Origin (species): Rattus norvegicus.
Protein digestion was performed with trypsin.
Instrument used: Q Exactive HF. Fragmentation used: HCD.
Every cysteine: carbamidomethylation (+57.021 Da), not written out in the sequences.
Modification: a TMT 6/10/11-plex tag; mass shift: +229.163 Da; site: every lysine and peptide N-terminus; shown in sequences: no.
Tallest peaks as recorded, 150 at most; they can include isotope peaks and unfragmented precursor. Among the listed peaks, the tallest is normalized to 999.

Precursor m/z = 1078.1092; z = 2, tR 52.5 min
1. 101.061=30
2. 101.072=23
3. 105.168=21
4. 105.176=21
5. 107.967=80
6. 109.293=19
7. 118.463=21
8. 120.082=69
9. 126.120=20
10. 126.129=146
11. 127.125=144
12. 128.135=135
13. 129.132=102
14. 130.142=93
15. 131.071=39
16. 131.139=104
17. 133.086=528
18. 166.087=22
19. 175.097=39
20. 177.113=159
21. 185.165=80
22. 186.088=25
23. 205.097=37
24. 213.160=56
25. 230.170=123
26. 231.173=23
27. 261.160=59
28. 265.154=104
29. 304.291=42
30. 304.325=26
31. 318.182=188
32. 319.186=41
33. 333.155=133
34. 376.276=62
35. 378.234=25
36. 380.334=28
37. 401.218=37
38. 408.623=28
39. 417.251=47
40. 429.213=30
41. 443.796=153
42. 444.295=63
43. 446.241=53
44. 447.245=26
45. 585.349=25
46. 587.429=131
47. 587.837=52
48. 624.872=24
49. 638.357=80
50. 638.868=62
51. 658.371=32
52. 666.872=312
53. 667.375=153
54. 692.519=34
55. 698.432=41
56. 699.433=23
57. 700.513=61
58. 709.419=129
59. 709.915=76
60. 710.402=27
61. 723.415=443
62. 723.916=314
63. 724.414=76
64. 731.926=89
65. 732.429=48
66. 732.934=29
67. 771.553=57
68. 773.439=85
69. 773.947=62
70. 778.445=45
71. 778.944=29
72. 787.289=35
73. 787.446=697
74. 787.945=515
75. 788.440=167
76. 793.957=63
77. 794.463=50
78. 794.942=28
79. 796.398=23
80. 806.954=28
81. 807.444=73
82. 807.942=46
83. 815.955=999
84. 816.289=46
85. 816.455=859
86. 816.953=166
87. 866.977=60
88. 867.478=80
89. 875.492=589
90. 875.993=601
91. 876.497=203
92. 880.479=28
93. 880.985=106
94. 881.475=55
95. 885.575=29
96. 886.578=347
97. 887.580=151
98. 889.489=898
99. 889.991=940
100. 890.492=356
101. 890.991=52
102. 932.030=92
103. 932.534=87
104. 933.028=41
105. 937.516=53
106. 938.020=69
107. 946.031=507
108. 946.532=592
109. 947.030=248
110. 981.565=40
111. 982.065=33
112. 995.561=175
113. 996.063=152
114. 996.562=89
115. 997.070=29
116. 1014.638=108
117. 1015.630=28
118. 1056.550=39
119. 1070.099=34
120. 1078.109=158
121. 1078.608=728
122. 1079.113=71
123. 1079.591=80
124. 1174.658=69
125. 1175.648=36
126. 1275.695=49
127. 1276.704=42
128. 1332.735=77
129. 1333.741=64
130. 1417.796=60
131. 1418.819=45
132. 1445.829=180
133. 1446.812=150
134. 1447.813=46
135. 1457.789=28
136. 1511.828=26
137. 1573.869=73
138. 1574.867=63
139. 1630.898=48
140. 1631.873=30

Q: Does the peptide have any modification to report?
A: No, none to report.

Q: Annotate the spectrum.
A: 101.07 immonium Q, 120.08 immonium F, 126.12 reporter ion, 126.13 reporter ion, 127.13 reporter ion, 128.14 reporter ion, 129.13 reporter ion, 130.14 reporter ion, 131.14 reporter ion, 166.09 y1, 185.17 int. LV-28, 186.09 int. QG, 205.10 int. GF, 213.16 int. LV, 230.17 whole tag, 231.17 whole tag iso1, 261.16 int. FL, 265.15 y2, 318.18 int. GFL, 319.19 int. GFL iso1, 333.16 int. QGF, 378.23 y3, 417.25 int. GFLV, 446.24 int. LQGF, 447.25 int. LQGF iso1, 587.43 b1, 638.36 b7^2, 666.87 b8^2, 667.38 b8^2 iso1, 700.51 b2, 723.42 b9^2, 723.92 b9^2 iso1, 724.41 b9^2 iso2, 771.55 b3, 778.45 b10-18^2, 778.94 b10-18^2 iso1, 787.45 b10^2, 787.95 b10^2 iso1, 788.44 b10^2 iso2, 806.95 b11-18^2, 807.44 b11-17^2, 807.94 b11-17^2 iso1, 815.96 b11^2, 816.46 b11^2 iso1, 816.95 b11^2 iso2, 880.99 b12-17^2, 886.58 b4, 887.58 b4 iso1, 889.49 b12^2, 889.99 b12^2 iso1, 890.49 b12^2 iso2, 890.99 b12^2 iso3, 937.52 b13-17^2, 938.02 b13-17^2 iso1, 946.03 b13^2, 946.53 b13^2 iso1, 947.03 b13^2 iso2, 995.56 b14^2, 996.06 b14^2 iso1, 996.56 b14^2 iso2, 997.07 b14^2 iso3, 1014.64 b5, 1078.11 precursor^2, 1174.66 b6, 1275.70 b7, 1276.70 b7 iso1, 1332.74 b8, 1333.74 b8 iso1, 1445.83 b9, 1573.87 b10, 1574.87 b10 iso1, 1630.90 b11

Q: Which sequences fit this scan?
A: KLADQCTGLQGFLVF
P(correct): 99%
Alternative assignments: -

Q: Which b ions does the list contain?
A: b1, b2, b3, b4, b5, b6, b7, b8, b9, b10, b11, b12, b13 and b14.

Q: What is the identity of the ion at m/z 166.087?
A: Peak m/z 166.087 -> y1: the last residue (F), charge 1+.

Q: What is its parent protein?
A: Tubulin alpha-1A chain (Tuba1a, P68370), residues 124 to 138; it is shared, with other genes numbering 3.

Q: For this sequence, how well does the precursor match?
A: The calculated value is m/z 1078.1029, and the resulting error is +5.8 ppm.